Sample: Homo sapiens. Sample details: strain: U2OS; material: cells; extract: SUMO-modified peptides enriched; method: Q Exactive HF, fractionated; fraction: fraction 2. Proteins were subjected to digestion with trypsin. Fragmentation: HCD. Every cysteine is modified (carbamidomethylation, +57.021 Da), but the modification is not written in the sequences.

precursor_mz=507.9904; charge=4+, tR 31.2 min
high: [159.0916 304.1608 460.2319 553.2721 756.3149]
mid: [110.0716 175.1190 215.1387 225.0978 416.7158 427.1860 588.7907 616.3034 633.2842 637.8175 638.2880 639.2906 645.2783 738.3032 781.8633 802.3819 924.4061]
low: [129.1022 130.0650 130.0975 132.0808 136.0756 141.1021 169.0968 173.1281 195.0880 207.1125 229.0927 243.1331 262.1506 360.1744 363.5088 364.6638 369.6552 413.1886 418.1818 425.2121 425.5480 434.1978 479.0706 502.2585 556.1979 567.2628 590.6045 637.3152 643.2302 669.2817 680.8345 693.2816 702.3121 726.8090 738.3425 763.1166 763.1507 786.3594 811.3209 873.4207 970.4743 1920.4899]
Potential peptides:
  LESHSDSPAWSLSGRDER	0.99
PTMs: none | Precursor error: +1.4 ppm | Bonds covered: 14 of 17 | Protein match: PR domain zinc finger protein 2 (PRDM2, Q13029) | Position in protein: 775-792
Labelled peaks: 110.0716 -> H immonium, 141.1021 -> PA-CO internal, 159.0916 -> W immonium, 169.0968 -> PA internal, 175.1190 -> y1, 215.1387 -> a2, 225.0978 -> SH internal, 243.1331 -> b2, 304.1608 -> y2, 360.1744 -> y6 2+, 369.6552 -> b7-H2O 2+, 416.7158 -> y7 2+, 418.1818 -> b8-H2O 2+, 425.2121 -> y11 3+, 427.1860 -> b8 2+, 460.2319 -> y8 2+, 553.2721 -> y9 2+, 567.2628 -> y15 3+, 588.7907 -> y10 2+, 637.3152 -> y11 2+, 637.8175 -> y11 2+ isotope, 639.2906 -> y17 3+, 669.2817 -> b6, 680.8345 -> y12 2+, 702.3121 -> y6-NH3, 738.3032 -> b7-H2O, 738.3425 -> y13 2+, 756.3149 -> b7, 781.8633 -> y14 2+, 924.4061 -> b9